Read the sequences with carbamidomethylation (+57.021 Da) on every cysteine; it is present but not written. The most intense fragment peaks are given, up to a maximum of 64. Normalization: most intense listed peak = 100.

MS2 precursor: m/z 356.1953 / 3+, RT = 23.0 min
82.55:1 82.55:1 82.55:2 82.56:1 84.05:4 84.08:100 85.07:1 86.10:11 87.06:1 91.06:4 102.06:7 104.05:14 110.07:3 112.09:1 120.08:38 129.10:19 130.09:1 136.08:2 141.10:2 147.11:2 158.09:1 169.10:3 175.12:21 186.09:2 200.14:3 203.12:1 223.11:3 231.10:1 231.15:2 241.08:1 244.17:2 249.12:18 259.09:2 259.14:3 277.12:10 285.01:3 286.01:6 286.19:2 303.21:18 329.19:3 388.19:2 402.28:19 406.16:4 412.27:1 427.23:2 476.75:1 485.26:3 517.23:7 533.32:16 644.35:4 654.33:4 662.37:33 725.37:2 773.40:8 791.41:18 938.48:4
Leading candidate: KFEEMVKR
Estimated confidence: secure
Competing matches: n/a
Formula: C47H79N13O13S
Order not shown by the fragments: none
Identified fragments:
84.05: Imm-E-H2O
84.08: Imm-K-NH3
102.06: Imm-E
104.05: Imm-M
112.09: Imm-R-NH3
120.08: Imm-F
158.09: y1-NH3
175.12: y1
231.10: int EE-CO
241.08: int EE-H2O
249.12: int FE-CO
259.09: int EE
259.14: b2-NH3
277.12: int FE
286.19: y2-NH3
303.21: y2
388.19: b3-NH3
402.28: y3
406.16: int FEE
517.23: b4-NH3
533.32: y4
644.35: y5-H2O
662.37: y5
773.40: y6-H2O
791.41: y6
938.48: y7

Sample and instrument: Taxon: Schistosoma mansoni. Experimental condition: material: esophageal fragment; time: adult, 45 days after mouse infection. The digest was prepared with trypsin.